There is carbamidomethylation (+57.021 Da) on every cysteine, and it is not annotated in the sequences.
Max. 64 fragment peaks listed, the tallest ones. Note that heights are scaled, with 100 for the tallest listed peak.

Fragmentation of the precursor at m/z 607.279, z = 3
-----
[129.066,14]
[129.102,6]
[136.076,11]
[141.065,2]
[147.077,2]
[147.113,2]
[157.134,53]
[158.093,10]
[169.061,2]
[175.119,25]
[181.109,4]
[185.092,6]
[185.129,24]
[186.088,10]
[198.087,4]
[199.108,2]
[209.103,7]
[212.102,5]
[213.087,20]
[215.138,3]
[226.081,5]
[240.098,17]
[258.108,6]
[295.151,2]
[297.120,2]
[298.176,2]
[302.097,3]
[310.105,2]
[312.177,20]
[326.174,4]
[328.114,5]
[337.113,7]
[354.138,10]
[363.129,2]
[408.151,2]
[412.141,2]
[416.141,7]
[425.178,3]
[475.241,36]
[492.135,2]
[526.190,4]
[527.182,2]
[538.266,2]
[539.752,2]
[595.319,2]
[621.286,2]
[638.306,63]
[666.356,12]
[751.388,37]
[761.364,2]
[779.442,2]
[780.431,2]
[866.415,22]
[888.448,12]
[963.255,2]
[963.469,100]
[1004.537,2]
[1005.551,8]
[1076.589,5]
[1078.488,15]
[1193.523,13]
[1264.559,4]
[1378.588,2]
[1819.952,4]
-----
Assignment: ALEQNADDPDIYYHR, probability 0.99
Calculated mass: 1818.8173 Da | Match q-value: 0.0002 | Observed mass: 1818.815 Da | Residues the ladder does not order: A1-L2, E3-N5
Explained peaks:
175.119  y1+
312.177  y2+
475.241  y3+
638.306  y4+
751.388  y5+
866.415  y6+
963.469  y7+
1078.488  y8+
539.752  y8++
1193.523  y9+
1264.559  y10+
185.129  b2+
158.093  y1-NH3+
295.151  y2-NH3+
538.266  b5-H2O+
157.134  a2+
185.092  DP-CO internal
186.088  NA internal
213.087  DP internal
240.098  EQ-H2O internal
258.108  EQ internal
302.097  ADD internal
328.114  DDP internal
416.141  NADD internal
136.076  immonium Y

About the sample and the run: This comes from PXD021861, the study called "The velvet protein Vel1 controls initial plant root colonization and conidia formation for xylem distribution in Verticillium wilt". This sample is of Verticillium dahliae JR2 origin. Conditions of this sample: strain: JR2; material: mycelium; medium: potato dextrose medium; time: 72 h growth; extract: GFP-Trap affinity pull-down. The sample was digested using trypsin. Acquisition instrument: Q Exactive HF. Fragments with a clear isotope pattern were recalculated as singly charged ions.